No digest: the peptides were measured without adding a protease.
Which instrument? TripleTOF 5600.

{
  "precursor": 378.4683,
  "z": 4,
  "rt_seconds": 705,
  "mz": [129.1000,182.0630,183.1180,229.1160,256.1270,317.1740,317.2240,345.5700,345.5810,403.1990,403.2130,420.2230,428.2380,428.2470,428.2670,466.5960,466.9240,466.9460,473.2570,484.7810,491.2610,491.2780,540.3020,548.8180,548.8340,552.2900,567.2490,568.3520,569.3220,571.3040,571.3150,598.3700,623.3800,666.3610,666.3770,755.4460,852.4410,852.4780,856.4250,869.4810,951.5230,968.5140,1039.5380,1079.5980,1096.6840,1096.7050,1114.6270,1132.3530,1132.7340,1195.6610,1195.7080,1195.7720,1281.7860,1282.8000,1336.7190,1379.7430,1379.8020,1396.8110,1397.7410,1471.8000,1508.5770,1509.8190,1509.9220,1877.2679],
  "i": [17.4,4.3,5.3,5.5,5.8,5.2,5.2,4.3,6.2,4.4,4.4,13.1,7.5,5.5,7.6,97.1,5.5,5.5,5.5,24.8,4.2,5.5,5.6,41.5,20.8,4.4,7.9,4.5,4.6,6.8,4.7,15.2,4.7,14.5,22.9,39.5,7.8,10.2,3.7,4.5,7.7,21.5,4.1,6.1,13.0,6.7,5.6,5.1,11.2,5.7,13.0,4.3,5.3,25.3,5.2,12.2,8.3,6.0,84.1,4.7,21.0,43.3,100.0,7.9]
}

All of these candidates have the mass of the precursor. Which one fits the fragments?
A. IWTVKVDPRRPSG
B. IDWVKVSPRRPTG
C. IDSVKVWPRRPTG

Candidate C: IDSVKVWPRRPTG.

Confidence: 99%
Ion assignments: [(869.4810, "y7"), (968.5140, "y8"), (484.7810, "y8 2+"), (548.8180, "y9 2+"), (1195.7080, "y10"), (598.3700, "y10 2+"), (428.2470, "y11 3+"), (1397.7410, "y12"), (466.5960, "y12 3+"), (229.1160, "b2"), (256.1270, "y3-H2O"), (568.3520, "y5-H2O"), (569.3220, "y5-NH3"), (666.3610, "y6-NH3"), (852.4410, "y7-NH3"), (951.5230, "y8-NH3"), (1079.5980, "y9-NH3"), (540.3020, "y9-NH3 2+"), (1379.7430, "y12-H2O"), (466.9240, "y12 3+ 13C")]